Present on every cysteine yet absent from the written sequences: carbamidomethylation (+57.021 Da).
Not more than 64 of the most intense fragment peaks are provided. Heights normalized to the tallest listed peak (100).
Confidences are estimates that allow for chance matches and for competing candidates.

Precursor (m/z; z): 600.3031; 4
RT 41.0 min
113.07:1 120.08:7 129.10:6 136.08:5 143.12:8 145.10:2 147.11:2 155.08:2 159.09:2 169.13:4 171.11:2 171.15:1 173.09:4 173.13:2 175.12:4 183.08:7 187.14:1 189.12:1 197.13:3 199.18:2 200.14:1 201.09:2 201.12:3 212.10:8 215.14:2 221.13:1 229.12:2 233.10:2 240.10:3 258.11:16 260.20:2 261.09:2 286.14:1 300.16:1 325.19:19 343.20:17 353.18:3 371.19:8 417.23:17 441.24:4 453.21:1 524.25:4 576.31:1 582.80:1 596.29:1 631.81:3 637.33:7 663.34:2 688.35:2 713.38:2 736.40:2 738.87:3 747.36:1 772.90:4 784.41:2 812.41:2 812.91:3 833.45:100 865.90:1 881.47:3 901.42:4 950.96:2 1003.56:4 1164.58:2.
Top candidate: LGVEVVACDKYPDAPAMQVAHK (0.90)
PTMs: only the fixed ones
Elemental formula: C105H168N28O32S2
Calculated monoisotopic mass: 2397.1821 Da
Intensity explained: 13%
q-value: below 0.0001
Order not fixed by the main ion series: L1-G2, V3-V5, C8-Y11, P12-A14, M17-H21
Annotation: 129.10 is y1-H2O, 136.08 is immonium Y, 143.12 is a2, 147.11 is y1, 171.11 is b2, 441.24 is y8²⁺, 582.80 is y11²⁺, 713.38 is y6, 784.41 is y7, 865.90 is y15²⁺, 881.47 is y8, 901.42 is y16²⁺, 950.96 is y17²⁺, 1164.58 is y11

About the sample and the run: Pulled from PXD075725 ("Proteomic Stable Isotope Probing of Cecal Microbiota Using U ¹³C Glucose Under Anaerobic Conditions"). The sample: organism: mouse cecal microbiota; treatment: 100% U-13C glucose labelling; medium: deoxygenated M9 medium with 0.3 g/L sodium thioglycolate; setting: anaerobic incubation. The digesting enzyme was trypsin. For these measurements the instrument was Orbitrap Fusion Lumos and fragmentation was done by HCD.